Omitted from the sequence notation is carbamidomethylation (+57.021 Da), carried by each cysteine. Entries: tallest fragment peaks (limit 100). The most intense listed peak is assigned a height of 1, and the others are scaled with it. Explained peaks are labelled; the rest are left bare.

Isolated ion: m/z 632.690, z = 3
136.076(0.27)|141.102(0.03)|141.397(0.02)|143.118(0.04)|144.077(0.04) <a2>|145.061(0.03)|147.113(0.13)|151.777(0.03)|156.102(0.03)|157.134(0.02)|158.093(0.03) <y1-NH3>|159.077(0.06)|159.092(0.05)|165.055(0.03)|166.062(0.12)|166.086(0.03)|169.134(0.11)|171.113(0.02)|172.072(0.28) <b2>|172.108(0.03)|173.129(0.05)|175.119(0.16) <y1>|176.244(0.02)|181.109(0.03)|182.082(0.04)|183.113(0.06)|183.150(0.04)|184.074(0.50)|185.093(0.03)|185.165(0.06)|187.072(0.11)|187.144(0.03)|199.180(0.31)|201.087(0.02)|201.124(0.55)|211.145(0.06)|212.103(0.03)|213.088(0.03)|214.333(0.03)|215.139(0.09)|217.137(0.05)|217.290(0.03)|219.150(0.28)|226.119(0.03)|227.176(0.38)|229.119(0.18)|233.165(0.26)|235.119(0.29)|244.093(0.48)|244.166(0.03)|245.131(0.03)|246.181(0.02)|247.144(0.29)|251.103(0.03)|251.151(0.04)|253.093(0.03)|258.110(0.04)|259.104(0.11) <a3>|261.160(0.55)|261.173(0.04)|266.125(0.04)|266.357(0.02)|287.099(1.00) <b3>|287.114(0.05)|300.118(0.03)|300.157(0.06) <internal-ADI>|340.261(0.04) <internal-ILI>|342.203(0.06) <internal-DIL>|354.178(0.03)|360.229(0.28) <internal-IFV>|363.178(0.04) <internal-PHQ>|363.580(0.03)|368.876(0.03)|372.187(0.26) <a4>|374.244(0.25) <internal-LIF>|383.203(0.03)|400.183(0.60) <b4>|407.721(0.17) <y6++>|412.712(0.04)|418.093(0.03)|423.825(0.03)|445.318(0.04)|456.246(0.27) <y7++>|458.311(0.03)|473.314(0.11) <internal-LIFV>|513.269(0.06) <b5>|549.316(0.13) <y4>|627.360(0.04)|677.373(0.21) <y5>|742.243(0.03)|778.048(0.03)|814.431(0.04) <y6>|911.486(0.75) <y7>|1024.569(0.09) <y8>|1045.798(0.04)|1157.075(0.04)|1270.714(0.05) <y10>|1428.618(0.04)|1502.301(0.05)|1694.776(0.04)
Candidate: [+43.0058]-GADILIFVIPHQFINR, 90%
PTMs: carbamylation on the N-terminus | Monoisotopic mass: 1895.0418 Da | Share of listed intensity explained: 43% | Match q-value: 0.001 | Neutral mass: 1895.048 Da

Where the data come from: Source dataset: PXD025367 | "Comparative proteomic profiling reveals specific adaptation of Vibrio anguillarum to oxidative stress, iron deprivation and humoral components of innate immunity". Sample details: organism: Vibrio anguillarum. Peptides were generated by digestion with trypsin. Note that the data were acquired on Q Exactive with HCD fragmentation.